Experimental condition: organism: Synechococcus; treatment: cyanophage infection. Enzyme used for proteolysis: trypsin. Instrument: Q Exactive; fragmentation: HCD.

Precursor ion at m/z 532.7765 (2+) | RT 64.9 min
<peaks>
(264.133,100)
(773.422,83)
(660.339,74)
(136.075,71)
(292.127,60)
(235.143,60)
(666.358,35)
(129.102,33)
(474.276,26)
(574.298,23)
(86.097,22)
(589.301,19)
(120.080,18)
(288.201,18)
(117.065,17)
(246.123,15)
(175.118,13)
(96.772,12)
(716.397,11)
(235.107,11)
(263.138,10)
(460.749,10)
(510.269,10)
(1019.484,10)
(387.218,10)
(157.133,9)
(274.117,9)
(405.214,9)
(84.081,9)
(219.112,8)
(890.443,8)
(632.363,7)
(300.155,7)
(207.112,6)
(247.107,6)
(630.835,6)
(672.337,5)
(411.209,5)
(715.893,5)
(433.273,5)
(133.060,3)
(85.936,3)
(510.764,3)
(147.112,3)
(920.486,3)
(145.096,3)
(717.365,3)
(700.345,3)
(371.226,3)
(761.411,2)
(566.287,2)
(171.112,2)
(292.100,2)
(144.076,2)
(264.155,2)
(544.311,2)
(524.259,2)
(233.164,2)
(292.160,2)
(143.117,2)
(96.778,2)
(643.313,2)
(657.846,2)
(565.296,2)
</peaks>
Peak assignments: y1 +R at 175.118; y4 +GNK at 474.276; y5 +D at 589.301; y6 +A at 660.339; y7 +I at 773.422; y7 2+ at 387.218; y8 +F at 920.486; y8 2+ at 460.749; b2 +(cam)-SF at 292.127; b3 +I at 405.214; y6-NH3 at 643.313; b2-H2O at 274.117; a1 at 117.065; a2 at 264.133; precursor-NH3 2+ at 524.259; IAD internal at 300.155; K-NH3 immonium at 84.081; L/I immonium at 86.097; F immonium at 120.080
Proposed peptide: (cam)-SFIADGNKR (prob. 0.80) or another sequence or form (prob. 0.20)
Measured neutral mass: 1063.538 Da